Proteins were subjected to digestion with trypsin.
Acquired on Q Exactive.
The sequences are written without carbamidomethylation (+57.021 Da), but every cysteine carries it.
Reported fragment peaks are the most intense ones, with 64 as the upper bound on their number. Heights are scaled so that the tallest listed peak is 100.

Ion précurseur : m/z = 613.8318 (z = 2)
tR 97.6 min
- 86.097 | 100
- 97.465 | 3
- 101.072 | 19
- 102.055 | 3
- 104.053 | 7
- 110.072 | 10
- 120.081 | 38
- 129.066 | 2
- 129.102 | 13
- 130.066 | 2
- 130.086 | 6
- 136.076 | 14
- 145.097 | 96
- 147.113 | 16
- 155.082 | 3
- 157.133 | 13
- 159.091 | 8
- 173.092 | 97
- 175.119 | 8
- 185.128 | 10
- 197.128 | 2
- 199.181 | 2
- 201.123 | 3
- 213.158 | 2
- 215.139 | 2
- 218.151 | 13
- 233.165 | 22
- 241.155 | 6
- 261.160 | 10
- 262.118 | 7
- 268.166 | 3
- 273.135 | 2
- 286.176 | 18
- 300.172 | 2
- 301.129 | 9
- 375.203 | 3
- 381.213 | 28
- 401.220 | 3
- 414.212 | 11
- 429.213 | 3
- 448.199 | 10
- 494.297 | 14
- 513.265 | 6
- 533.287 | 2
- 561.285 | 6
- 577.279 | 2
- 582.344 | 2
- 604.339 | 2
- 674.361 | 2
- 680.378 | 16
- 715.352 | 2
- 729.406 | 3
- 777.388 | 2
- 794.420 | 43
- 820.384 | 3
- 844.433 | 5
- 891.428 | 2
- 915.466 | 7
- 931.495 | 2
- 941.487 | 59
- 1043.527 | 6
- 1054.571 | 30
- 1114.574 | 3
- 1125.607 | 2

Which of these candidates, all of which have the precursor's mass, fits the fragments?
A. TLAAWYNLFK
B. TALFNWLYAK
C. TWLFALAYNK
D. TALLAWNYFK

B
Totals of matched b and y ions: 6 for A, 11 for B, 4 for C and 6 for D.

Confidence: secure, 99%
Assignments:
* 147.11 = y1+
* 218.15 = y2+
* 381.21 = y3+
* 494.30 = y4+
* 680.38 = y5+
* 794.42 = y6+
* 941.49 = y7+
* 1054.57 = y8+
* 1125.61 = y9+
* 173.09 = b2+
* 286.18 = b3+
* 129.10 = y1-H2O+
* 130.09 = y1-NH3+
* 201.12 = y2-NH3+
* 777.39 = y6-NH3+
* 155.08 = b2-H2O+
* 268.17 = b3-H2O+
* 715.35 = b6-H2O+
* 145.10 = a2+
* 157.13 = int. AL-CO
* 185.13 = int. AL
* 233.17 = int. LF-CO
* 261.16 = int. LF
* 262.12 = int. FN
* 273.14 = int. NW-CO
* 300.17 = int. WL
* 301.13 = int. NW
* 375.20 = int. LFN
* 414.21 = int. NWL
* 448.20 = int. FNW
* 561.29 = int. LFNW
* 577.28 = int. NWLY
* 86.10 = L/I immonium
* 120.08 = F immonium
* 136.08 = Y immonium
* 159.09 = W immonium